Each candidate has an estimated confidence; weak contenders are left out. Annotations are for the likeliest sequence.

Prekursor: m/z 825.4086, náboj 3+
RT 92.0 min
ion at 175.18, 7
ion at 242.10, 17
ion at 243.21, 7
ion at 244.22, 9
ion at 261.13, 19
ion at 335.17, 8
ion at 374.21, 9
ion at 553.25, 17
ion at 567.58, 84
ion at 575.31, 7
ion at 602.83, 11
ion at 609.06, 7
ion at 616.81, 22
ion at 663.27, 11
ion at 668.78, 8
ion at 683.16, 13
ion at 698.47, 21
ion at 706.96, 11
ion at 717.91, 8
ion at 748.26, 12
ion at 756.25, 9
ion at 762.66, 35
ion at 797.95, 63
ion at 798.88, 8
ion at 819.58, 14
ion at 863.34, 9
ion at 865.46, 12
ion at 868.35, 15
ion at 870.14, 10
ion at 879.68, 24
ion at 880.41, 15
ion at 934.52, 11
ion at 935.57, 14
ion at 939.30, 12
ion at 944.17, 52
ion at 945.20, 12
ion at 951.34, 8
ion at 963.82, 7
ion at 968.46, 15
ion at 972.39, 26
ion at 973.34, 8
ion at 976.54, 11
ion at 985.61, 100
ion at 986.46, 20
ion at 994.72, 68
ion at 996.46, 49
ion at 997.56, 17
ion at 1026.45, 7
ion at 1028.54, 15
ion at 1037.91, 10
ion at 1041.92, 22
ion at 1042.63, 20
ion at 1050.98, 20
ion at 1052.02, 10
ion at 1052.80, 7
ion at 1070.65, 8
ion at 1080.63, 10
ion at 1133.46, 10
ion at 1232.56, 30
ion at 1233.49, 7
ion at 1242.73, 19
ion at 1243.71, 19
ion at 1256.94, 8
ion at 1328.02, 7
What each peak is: 261.13 (y2), 374.21 (y3), 880.41 (y7), 1242.73 (y10), 553.25 (b4), 868.35 (b7), 996.46 (b8), 1133.46 (b9), 567.58 (b9²⁺), 1232.56 (b10), 616.81 (b10²⁺), 698.47 (b11²⁺), 762.66 (b12²⁺), 797.95 (b13²⁺), 879.68 (b14²⁺), 944.17 (b15²⁺), 994.72 (b16²⁺), 1050.98 (b17²⁺), 863.34 (y7-NH3), 934.52 (y8-NH3), 985.61 (b16-H2O²⁺), 968.46 (a8), 819.58 (precursor-H2O³⁺), 997.56 (b8 M+1), 1233.49 (b10 M+1)
Peptide call: C[Nethylmaleimide]RAPEVSQHVYQAYETILKN - 0.99
Elemental formula: C109H168N30O34S; Share of listed intensity explained: 63%; Bond coverage: 13 of 19; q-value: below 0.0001; Order not shown by the fragments: C1-P4, E5-S7, K19-N20

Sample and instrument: The study covers Homo sapiens and Mus musculus. Sample details: extract: in-gel tryptic digest. Protease used: trypsin. Precursors were fragmented using HCD; instrument: Orbitrap Fusion Lumos. Low-resolution MS/MS; allow 0.5 m/z on fragment masses.